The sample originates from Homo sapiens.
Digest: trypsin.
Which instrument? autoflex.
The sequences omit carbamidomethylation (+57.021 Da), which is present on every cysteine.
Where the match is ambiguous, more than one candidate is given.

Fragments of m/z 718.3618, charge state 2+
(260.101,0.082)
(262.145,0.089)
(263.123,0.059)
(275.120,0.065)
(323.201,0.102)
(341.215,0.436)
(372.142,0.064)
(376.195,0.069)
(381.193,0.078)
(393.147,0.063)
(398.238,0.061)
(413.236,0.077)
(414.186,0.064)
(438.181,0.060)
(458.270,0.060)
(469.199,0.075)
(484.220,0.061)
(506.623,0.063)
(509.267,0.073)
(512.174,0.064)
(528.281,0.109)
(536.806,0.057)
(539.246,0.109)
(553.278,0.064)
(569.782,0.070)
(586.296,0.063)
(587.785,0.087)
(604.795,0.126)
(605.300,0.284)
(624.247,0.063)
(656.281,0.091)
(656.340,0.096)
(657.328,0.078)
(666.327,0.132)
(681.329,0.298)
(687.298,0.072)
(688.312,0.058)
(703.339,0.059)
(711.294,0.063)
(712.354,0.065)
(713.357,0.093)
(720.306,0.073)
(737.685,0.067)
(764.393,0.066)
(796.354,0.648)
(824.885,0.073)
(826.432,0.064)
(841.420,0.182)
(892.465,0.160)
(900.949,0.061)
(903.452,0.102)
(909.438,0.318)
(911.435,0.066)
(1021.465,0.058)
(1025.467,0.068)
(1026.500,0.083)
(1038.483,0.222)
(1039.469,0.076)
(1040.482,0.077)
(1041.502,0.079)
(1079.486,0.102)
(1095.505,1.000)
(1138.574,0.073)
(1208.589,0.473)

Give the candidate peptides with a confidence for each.
NLLGEIDQQYSR (99%)

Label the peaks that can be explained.
553.278  y4
681.329  y5
796.354  y6
909.438  y7
1038.483  y8
1095.505  y9
1208.589  y10
604.795  y10²⁺
341.215  b3
398.238  b4
1021.465  y8-NH3
539.246  y9-H2O²⁺
323.201  b3-H2O
509.267  b5-H2O
413.236  internal LLGE

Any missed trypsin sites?
No, none.

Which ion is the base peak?
It is y9 at m/z 1095.505: the last 9 residues (GEIDQQYSR), charge 1+.

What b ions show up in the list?
b3 and b4.